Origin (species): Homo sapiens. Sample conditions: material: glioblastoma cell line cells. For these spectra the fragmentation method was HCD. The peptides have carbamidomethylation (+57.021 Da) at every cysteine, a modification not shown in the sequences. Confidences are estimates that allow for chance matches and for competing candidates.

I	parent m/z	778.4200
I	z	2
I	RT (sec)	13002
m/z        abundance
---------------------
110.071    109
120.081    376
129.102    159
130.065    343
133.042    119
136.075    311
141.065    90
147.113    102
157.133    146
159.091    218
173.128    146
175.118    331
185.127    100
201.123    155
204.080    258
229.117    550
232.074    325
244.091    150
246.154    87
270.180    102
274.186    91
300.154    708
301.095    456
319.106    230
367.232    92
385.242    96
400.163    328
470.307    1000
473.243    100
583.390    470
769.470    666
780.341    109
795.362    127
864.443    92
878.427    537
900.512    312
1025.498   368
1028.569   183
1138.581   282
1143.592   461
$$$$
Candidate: LDAIDQMWLPVVR, probability 99%
Mods: none
Formula: C71H114N18O19S
Error: +1.7 ppm
Stretches of unproven order: L1-D2, P10-V11
Marked peaks: 175.118 y1; 274.186 y2; 470.307 y4; 583.390 y5; 769.470 y6; 385.242 y6++; 900.512 y7; 1028.569 y8; 1143.592 y9; 229.117 b2; 300.154 b3; 201.123 a2; 157.133 internal-AI-CO; 185.127 internal-AI; 244.091 internal-DQ; 159.091 imm. W